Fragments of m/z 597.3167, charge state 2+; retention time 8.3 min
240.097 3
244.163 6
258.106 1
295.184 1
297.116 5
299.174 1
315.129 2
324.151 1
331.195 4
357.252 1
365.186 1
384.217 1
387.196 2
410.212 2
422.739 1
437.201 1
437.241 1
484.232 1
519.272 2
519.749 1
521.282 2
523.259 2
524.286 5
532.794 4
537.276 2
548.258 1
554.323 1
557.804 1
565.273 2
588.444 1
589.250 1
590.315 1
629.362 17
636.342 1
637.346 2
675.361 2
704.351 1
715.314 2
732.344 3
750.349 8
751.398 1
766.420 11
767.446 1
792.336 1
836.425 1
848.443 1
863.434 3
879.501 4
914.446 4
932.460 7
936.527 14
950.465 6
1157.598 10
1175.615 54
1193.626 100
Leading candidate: EQGLHGQLSPK - firm, 99%
Elemental formula: C51H84N16O17 | Precursor mass error: -1.0 ppm | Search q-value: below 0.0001 | Taxon: Saccharomyces cerevisiae | Order not fixed by the main ion series: G6-Q7, P10-K11
Peak identities: 244.163 y2; 331.195 y3; 629.362 y6; 766.420 y7; 879.501 y8; 936.527 y9; 532.794 y10 2+; 258.106 b2; 315.129 b3; 565.273 b5; 750.349 b7; 863.434 b8; 950.465 b9; 554.323 y5-H2O; 524.286 y10-NH3 2+; 240.097 b2-H2O; 297.116 b3-H2O; 732.344 b7-H2O; 932.460 b9-H2O; 537.276 a5; 1193.626 prec

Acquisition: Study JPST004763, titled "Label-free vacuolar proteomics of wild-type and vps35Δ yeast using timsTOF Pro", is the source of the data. The analysed material came from Saccharomyces cerevisiae. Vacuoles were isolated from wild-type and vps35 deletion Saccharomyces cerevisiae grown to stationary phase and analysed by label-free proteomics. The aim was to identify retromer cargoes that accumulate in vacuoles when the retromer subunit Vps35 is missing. Isolated vacuoles digested with the iST kit; label-free DDA-PASEF on a timsTOF Pro; searched against UniProt yeast with PEAKS Studio X at 1% FDR. Sample details: strain: BY4741; material: isolated vacuoles; genotype: wild type; time: stationary phase. Peptides were produced with trypsin as the protease. Spectra from timsTOF Pro.